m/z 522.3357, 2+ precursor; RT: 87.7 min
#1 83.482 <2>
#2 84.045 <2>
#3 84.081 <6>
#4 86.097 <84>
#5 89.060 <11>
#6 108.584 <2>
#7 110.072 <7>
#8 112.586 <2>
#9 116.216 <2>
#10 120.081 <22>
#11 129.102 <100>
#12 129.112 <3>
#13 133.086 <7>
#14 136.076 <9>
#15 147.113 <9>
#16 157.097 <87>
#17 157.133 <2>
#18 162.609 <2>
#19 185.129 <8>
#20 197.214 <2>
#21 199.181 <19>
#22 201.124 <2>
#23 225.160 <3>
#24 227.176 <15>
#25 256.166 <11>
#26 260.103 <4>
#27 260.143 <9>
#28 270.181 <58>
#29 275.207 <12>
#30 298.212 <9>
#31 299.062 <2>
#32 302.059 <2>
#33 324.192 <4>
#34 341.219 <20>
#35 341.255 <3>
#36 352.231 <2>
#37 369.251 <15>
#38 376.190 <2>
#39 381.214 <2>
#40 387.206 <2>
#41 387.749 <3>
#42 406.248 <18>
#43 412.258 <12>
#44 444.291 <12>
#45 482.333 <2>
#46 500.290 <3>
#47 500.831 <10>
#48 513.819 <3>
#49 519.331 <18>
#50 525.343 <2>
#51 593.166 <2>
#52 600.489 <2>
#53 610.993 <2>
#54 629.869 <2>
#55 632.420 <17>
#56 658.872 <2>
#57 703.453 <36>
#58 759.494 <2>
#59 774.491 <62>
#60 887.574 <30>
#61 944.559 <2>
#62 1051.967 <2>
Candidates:
- [+43.0058]-ILAAIIMKK | very high
Calculated mass: 1042.6573 Da | Intensity explained: 84% | Bonds covered: 8 of 8 | Source protein: Double-stranded RNA-specific adenosine deaminase (ADAR, P55265) | Position in protein: 868-876 | Organism: Homo sapiens | Precursor neutral mass: 1042.657 Da | Residues whose order the peaks leave open: none
Assigned peaks:
immonium K-NH3 84.08
immonium L/I 86.10
a_1 129.10
y_1 147.11
b_1 157.10
internal LA-CO 157.13
internal LA 185.13
internal II-CO 199.18
internal II 227.18
internal LAA 256.17
internal MK 260.14
b_2 270.18
y_2 275.21
internal AII 298.21
b_3 341.22
y_6(2+) 352.23
internal LAAI 369.25
y_7(2+) 387.75
y_3 406.25
b_4 412.26
y_8(2+) 444.29
precursor-NH3(2+) 513.82
y_4 519.33
b_5 525.34
y_5 632.42
y_6 703.45
y_7 774.49
y_8 887.57

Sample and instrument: Source organism: Homo sapiens. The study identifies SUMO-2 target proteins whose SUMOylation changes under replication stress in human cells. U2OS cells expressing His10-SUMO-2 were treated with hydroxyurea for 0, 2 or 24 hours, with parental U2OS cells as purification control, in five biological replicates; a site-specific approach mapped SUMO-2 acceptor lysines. Recorded for this sample: strain: U2OS; treatment: untreated; time: 0 h; extract: His10-SUMO-2 conjugate purification (denaturing). enzyme=trypsin. Tandem mass spectra were obtained by HCD.